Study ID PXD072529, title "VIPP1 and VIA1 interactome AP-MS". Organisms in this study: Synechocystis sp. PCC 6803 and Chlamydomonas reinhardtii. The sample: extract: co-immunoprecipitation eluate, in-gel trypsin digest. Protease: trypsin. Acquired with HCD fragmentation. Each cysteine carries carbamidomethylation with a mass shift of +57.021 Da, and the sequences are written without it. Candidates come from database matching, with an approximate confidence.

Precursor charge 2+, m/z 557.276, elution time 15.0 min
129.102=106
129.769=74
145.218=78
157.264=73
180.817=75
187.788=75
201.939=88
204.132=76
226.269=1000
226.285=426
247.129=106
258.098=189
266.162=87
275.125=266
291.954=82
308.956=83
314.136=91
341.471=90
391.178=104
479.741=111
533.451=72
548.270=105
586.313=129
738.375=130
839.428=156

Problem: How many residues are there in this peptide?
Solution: It has 9 residues.

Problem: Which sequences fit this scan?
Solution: HHTPLHKDE
Match probability: 99%
Also possible: n/a

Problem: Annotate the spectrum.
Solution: {"a2": 247.13, "b2": 275.13, "y3": 391.18, "y8-H2O(2+)": 479.74, "prec-H2O(2+)": 548.27, "b5": 586.31, "y6": 738.38, "y7": 839.43}

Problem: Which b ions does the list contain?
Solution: b2 and b5.